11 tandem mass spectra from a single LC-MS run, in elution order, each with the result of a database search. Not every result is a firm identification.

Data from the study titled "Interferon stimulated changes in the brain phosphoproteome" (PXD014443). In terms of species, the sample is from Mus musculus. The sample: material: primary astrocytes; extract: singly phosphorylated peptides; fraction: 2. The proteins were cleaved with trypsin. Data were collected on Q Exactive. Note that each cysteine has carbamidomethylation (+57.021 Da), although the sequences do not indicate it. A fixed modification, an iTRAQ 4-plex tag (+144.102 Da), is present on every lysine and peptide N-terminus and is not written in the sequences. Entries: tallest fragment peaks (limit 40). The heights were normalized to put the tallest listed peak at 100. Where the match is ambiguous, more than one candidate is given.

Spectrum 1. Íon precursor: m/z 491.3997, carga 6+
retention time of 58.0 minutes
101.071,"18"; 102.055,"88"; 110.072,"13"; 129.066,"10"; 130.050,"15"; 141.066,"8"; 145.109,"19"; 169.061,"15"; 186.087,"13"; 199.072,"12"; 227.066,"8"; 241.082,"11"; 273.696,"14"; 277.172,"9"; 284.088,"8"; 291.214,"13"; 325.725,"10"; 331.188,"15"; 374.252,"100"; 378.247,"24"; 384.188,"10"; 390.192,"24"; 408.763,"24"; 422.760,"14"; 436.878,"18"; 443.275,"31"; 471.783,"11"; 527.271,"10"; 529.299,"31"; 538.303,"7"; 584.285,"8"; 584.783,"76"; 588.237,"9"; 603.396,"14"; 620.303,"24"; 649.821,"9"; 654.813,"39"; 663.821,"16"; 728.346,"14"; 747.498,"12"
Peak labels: 291.214 y1 | 378.247 y2 | 325.725 y3++ | 747.498 y4 | 374.252 y4++ | 331.188 b1 | 527.271 b8++ | 584.783 b9++ | 390.192 b9+++ | 620.303 b10++ | 663.821 b11++ | 728.346 b12++ | 408.763 y5-H3PO4++ | 654.813 b11-H2O++ | 186.087 int. GQ | 101.071 imm. Q | 102.055 imm. E | 110.072 imm. H | 145.109 tag ion
Best hit: WLHSGRGDDASEEGQNGSS(+79.97)PKSK selected as M+2 (leaning, 70%); or WLHSGRGDDASEEGQN(+0.98)GS(+79.97)SPKSK selected as M+1 (doubtful, 25%)
Species: Mus musculus

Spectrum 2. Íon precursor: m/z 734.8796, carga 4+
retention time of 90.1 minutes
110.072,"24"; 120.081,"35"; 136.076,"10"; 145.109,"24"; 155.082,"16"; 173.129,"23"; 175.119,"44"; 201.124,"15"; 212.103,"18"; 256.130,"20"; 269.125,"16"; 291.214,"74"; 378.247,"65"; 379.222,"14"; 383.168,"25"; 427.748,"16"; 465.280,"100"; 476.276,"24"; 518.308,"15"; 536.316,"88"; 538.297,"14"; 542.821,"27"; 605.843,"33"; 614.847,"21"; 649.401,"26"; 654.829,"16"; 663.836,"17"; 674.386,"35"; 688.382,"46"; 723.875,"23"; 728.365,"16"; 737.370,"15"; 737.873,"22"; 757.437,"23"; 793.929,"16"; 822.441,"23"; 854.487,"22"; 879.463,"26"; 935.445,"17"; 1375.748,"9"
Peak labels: 291.214 y1 | 378.247 y2 | 465.280 y3 | 536.316 y4 | 649.401 y5 | 663.836 b9++ | 737.370 b10++ | 518.308 y4-H2O | 822.441 b4-NH3 | 542.821 b7-H3PO4++ | 614.847 b9-H3PO4++ | 654.829 b9-H2O++ | 1375.748 b10-H3PO4 | 688.382 b10-H3PO4++ | 728.365 b10-H2O++ | 793.929 b13-H3PO4++ | 879.463 b15-H3PO4++ | 155.082 int. PG | 173.129 int. SL-CO | 201.124 int. SL | 212.103 int. PGG | 269.125 int. PGGG | 383.168 int. PGGGN | 120.081 imm. F | 145.109 tag ion | 737.873 b10++ iso1
Best hit: KVS(+79.97)RVEDGSFPGGGNTGSVSLASSK selected as M+1 (leaning, 80%); or KVSRVEDGS(+79.97)FPGGGNTGSVSLASSK selected as M+1 (doubtful, 10%)
Same sequence; the site is what is uncertain.
Species: Mus musculus

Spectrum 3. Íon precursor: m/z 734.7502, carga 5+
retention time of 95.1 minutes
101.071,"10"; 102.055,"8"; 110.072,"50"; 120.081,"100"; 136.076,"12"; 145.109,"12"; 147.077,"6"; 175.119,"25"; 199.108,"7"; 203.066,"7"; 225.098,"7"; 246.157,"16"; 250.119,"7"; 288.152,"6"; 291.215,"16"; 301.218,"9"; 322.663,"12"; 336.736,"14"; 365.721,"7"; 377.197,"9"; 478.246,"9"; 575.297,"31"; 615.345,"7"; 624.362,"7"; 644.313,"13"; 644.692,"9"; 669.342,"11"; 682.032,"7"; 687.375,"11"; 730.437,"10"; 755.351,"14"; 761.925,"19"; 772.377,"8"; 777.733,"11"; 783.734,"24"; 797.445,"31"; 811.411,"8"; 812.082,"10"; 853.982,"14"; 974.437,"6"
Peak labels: 175.119 y1 | 246.157 y2 | 377.197 y3 | 478.246 y4 | 575.297 y5 | 288.152 y5++ | 730.437 b4 | 365.721 b4++ | 624.362 b7++ | 761.925 b9++ | 797.445 b10++ | 853.982 b11++ | 615.345 b12+++ | 687.375 b14+++ | 783.734 b17+++ | 644.313 y6-H3PO4 | 322.663 y6-H3PO4++ | 772.377 y7-H3PO4 | 974.437 y9-H3PO4 | 199.108 int. TP | 203.066 int. SD | 225.098 int. HS | 101.071 imm. Q | 102.055 imm. E | 110.072 imm. H | 120.081 imm. F | 145.109 tag ion
Best hit: KTPDKMNFQAIHSESSDTFSDQS(+79.97)PTMAR selected as M+1 (confident, 98%)
Chemical formula: C144[13C]9H243N41[15N]3O54PS2
Calculated mass: 3667.7013 Da
Species: Mus musculus

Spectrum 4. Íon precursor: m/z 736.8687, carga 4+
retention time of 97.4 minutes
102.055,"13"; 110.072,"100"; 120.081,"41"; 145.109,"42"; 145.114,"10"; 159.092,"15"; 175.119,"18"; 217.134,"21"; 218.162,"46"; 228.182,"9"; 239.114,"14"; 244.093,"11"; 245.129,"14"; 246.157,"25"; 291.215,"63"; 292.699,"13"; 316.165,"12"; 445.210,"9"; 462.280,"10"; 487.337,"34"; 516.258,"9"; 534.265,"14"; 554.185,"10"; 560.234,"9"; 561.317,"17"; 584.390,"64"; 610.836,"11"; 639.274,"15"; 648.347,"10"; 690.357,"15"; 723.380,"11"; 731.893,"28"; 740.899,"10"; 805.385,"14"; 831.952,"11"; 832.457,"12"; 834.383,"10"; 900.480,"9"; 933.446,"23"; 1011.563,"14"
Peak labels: 291.215 y1 | 487.337 y3 | 584.390 y4 | 292.699 y4++ | 1011.563 y8 | 246.157 b1 | 561.317 b4 | 690.357 b5 | 805.385 b6 | 933.446 b7 | 731.893 y12-H3PO4++ | 831.952 y14-H3PO4++ | 900.480 y15-H3PO4++ | 218.162 a1 | 462.280 a3 | 217.134 int. PF-CO | 239.114 int. HT | 244.093 int. DQ | 245.129 int. PF | 316.165 int. PFA | 445.210 int. PFAE | 560.234 int. PFAED | 102.055 imm. E | 110.072 imm. H | 120.081 imm. F | 145.109 tag ion | 832.457 y14-H3PO4++ iso1
Best hit: TPFAEDQLHTVPERS(+79.97)PENSPPVK selected as M+1 (leaning, 75%); or TPFAEDQLHT(+79.97)VPERSPENSPPVK selected as M+1 (doubtful, 15%); or TPFAEDQLHTVPERSPENS(+79.97)PPVK selected as M+1 (doubtful, 10%)
Same sequence; the site is what is uncertain.
Species: Mus musculus

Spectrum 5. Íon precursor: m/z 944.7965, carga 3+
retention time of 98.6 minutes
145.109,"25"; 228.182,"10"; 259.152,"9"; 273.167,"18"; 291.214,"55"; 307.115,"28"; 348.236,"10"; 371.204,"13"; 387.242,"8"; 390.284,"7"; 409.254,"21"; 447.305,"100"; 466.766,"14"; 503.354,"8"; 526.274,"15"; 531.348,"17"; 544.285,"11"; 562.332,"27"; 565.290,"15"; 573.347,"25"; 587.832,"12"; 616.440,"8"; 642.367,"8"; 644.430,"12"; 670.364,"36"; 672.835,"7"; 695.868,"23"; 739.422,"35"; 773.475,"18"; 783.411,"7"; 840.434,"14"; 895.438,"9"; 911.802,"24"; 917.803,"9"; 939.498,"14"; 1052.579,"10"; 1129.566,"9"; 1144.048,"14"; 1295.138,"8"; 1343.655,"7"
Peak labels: 291.214 y1 | 390.284 y2 | 447.305 y3 | 562.332 y4 | 409.254 y6++ | 466.766 y7++ | 587.832 y9++ | 695.868 y11++ | 259.152 b1 | 531.348 b2 | 644.430 b3 | 773.475 b4 | 387.242 b4++ | 1129.566 b8-H3PO4 | 565.290 b8-H3PO4++ | 1343.655 b10-H3PO4 | 1144.048 b18-H3PO4++ | 503.354 a2 | 616.440 a3 | 911.802 p-H3PO4+++ | 371.204 int. DRV | 145.109 tag ion
Best hit: NKLEGDS(+79.97)DVDSELEDRVDGVK selected as M+1 (confident, 99%)
Chemical formula: C106[13C]9H192N30[15N]3O47P
Calculated mass: 2830.3599 Da
Species: Mus musculus

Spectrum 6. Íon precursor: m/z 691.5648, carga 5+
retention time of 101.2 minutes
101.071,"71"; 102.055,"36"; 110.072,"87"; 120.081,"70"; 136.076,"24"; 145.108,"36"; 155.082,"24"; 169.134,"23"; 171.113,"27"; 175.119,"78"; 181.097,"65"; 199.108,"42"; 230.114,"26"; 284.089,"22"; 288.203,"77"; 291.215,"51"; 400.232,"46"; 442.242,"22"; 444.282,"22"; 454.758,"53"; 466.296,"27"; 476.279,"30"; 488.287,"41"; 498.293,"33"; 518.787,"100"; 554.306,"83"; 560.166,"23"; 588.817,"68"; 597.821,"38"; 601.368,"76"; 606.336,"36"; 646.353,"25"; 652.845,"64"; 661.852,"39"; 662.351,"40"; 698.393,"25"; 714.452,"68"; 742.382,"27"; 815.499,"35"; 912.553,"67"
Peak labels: 175.119 y1 | 288.203 y2 | 488.287 y4 | 601.368 y5 | 714.452 y6 | 815.499 y7 | 912.553 y8 | 454.758 b6++ | 518.787 b7++ | 554.306 b8++ | 597.821 b9++ | 661.852 b10++ | 588.817 b9-H2O++ | 652.845 b10-H2O++ | 171.113 int. PT-CO | 181.097 int. PT-H2O | 199.108 int. PT | 698.393 int. PEKAQ | 101.071 imm. Q | 102.055 imm. E | 110.072 imm. H | 145.108 tag ion | 662.351 b10++ iso1
Best hit: LRVEHEQASQPT(+79.97)PEKAQQNPTLLAELR selected as M+2 (tentative, 50%); or LRVEHEQAS(+79.97)QPTPEKAQQNPTLLAELR selected as M+2 (doubtful, 25%); or LRVEHEQASQPT(+79.97)PEKAQQN(+0.98)PTLLAELR selected as M+1 (doubtful, 10%)
Species: Mus musculus

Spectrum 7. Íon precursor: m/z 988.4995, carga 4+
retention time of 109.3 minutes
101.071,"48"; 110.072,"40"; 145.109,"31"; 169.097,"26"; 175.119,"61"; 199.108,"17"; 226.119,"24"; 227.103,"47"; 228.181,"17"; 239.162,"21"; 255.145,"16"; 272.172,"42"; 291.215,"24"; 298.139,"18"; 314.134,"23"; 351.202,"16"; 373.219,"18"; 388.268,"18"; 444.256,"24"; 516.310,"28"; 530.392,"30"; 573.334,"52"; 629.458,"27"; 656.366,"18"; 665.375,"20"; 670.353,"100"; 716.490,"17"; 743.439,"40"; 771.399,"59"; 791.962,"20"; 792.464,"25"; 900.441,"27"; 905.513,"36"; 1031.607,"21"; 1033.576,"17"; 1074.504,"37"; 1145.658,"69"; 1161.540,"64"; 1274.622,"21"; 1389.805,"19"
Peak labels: 175.119 y1 | 272.172 y2 | 373.219 y3 | 444.256 y4 | 670.353 y6 | 771.399 y7 | 900.441 y8 | 1074.504 y10 | 1161.540 y11 | 1274.622 y12 | 530.392 b2 | 629.458 b3 | 716.490 b4 | 1031.607 b6 | 516.310 b6++ | 1145.658 b7 | 573.334 b7++ | 255.145 y2-NH3 | 656.366 b9-H3PO4++ | 905.513 b12-H3PO4++ | 169.097 int. AP | 199.108 int. TP | 227.103 int. PE | 298.139 int. APE | 314.134 int. PES | 101.071 imm. Q | 145.109 tag ion
Best hit: LKVSWENPS(+79.97)PEKPSAPESAQLSSSETPEATPR selected as M+2 (leaning, 70%); or LKVSWENPSPEKPSAPES(+79.97)AQLSSSETPEATPR selected as M+2 (doubtful, 15%); or LKVSWENPSPEKPS(+79.97)APESAQLSSSETPEATPR selected as M+2 (doubtful, 10%)
Same sequence; the site is what is uncertain.
Species: Mus musculus

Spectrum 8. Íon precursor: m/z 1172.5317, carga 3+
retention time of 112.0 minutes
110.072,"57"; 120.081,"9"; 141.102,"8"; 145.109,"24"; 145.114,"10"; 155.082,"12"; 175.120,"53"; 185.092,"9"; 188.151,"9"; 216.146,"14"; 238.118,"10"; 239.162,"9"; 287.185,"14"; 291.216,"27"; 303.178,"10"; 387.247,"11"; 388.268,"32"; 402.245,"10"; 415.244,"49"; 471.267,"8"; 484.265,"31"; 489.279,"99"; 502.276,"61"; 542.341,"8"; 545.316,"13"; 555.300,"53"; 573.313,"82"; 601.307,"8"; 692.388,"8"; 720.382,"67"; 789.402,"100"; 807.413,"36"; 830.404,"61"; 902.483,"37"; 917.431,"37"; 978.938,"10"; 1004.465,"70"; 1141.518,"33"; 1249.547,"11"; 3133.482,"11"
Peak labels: 175.120 y1 | 303.178 y3 | 402.245 y4 | 489.279 y5 | 830.404 y8 | 917.431 y9 | 1004.465 y10 | 1141.518 y11 | 216.146 b1 | 287.185 b2 | 415.244 b3 | 502.276 b4 | 573.313 b5 | 720.382 b6 | 807.413 b7 | 471.267 y5-H2O | 978.938 y19-H3PO4++ | 484.265 b4-H2O | 555.300 b5-H2O | 789.402 b7-H2O | 902.483 b8-H2O | 188.151 a1 | 387.247 a3 | 545.316 a5 | 692.388 a6 | 155.082 int. GP | 185.092 int. PS | 110.072 imm. H | 120.081 imm. F | 145.109 tag ion
Best hit: AAQSAFSIPSAGGGGGPYGSQDS(+79.97)VHSSPEDSVGAR selected as M+1 (tentative, 40%); or AAQSAFSIPS(+79.97)AGGGGGPYGSQDSVHSSPEDSVGAR selected as M+1 (doubtful, 25%); or AAQSAFSIPSAGGGGGPYGS(+79.97)QDSVHSSPEDSVGAR selected as M+1 (doubtful, 20%)
Same sequence; the site is what is uncertain.
Species: Mus musculus

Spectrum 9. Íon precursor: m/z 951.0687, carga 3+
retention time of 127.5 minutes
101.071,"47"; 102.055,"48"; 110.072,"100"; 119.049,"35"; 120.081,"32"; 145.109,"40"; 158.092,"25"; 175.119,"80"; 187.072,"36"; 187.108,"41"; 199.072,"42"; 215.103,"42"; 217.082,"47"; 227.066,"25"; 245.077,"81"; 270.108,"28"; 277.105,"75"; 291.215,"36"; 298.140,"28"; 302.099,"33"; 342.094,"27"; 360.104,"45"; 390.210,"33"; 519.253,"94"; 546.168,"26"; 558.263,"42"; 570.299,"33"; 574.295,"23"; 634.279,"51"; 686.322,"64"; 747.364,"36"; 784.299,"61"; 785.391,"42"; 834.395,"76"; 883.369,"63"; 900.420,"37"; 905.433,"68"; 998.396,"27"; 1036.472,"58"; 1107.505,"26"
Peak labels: 175.119 y1 | 390.210 y3 | 519.253 y4 | 634.279 y5 | 747.364 y6 | 834.395 y7 | 905.433 y8 | 1036.472 y9 | 1107.505 y10 | 784.299 b5 | 883.369 b6 | 998.396 b7 | 158.092 y1-NH3 | 558.263 b4-H3PO4 | 686.322 b5-H3PO4 | 785.391 b6-H3PO4 | 900.420 b7-H3PO4 | 187.072 int. DA | 187.108 int. VD-CO | 199.072 int. DT-H2O | 215.103 int. VD | 217.082 int. DT | 227.066 int. DE-H2O | 245.077 int. DE | 302.099 int. DAD | 342.094 int. DED-H2O | 360.104 int. DED | 101.071 imm. Q | 102.055 imm. E | 145.109 tag ion
Best hit: TNS(+79.97)EQVDEDADVDTAMASLDEQSR selected as M+1 (leaning, 75%); or T(+79.97)NSEQVDEDADVDTAMASLDEQSR selected as M+1 (doubtful, 20%)
Same sequence; the site is what is uncertain.
Species: Mus musculus

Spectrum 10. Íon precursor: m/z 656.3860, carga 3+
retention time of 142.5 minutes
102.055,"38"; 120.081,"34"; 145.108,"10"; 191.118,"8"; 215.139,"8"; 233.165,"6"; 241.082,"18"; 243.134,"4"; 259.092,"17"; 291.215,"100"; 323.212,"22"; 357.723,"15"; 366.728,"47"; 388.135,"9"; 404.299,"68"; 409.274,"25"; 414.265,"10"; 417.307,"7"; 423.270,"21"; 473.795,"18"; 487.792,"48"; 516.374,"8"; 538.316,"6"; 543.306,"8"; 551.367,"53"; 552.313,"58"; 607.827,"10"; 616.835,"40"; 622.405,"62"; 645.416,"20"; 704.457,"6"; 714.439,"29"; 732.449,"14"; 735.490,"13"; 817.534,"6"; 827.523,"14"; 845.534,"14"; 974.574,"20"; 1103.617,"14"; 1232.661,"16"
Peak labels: 291.215 y1 | 404.299 y2 | 551.367 y3 | 622.405 y4 | 735.490 y5 | 417.307 b1 | 516.374 b2 | 645.416 b3 | 323.212 b3++ | 732.449 b4 | 366.728 b4++ | 845.534 b5 | 423.270 b5++ | 974.574 b6 | 487.792 b6++ | 1103.617 b7 | 552.313 b7++ | 1232.661 b8 | 616.835 b8++ | 714.439 b4-H2O | 357.723 b4-H2O++ | 827.523 b5-H2O | 414.265 b5-H2O++ | 543.306 b7-H2O++ | 607.827 b8-H2O++ | 704.457 a4 | 817.534 a5 | 215.139 int. LQ(+0.98)-CO | 241.082 int. Q(+0.98)E-H2O | 243.134 int. LQ(+0.98) | 259.092 int. Q(+0.98)E | 388.135 int. Q(+0.98)EE | 102.055 imm. E | 120.081 imm. F | 145.108 tag ion
Best hit: KVESLQ(+0.98)EEIAFLK (confident, 99%)
Chemical formula: C82[13C]9H151N18[15N]3O26
Calculated mass: 1966.1352 Da
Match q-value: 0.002
Species: Mus musculus

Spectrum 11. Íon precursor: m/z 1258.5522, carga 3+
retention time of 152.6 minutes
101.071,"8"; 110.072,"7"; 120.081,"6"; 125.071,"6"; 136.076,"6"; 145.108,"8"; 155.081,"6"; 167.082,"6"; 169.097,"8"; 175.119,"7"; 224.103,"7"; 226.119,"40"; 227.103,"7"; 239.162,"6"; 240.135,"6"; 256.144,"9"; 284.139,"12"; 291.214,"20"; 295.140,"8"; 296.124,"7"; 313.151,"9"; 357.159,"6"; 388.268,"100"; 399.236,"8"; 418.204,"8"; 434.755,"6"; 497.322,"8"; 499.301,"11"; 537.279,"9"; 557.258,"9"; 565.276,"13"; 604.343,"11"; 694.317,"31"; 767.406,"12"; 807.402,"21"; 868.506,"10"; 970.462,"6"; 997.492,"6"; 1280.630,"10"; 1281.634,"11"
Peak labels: 291.214 y1 | 388.268 y2 | 604.343 y4 | 767.406 y5 | 997.492 y7 | 1280.630 y9 | 418.204 b3 | 565.276 b4 | 694.317 b5 | 807.402 b6 | 970.462 b7 | 499.301 y3-H2O | 537.279 a4 | 226.119 int. PQ | 227.103 int. PE | 256.144 int. PW-CO | 284.139 int. PW | 357.159 int. PQM | 101.071 imm. Q | 120.081 imm. F | 136.076 imm. Y | 145.108 tag ion | 1281.634 y9 iso1
Best hit: SEGFELYNNSAQNGSPES(+79.97)PQMPWTEYSEPK selected as M+2 (doubtful, 30%); or SEGFELYNNSAQNGS(+79.97)PESPQMPWTEYSEPK selected as M+2 (doubtful, 30%); or SEGFELYNNS(+79.97)AQN(+0.98)GSPESPQMPWTEYSEPK selected as M+1 (doubtful, 10%); or SEGFELYNNS(+79.97)AQNGSPESPQMPWTEYSEPK selected as M+2 (doubtful, 10%)
Species: Mus musculus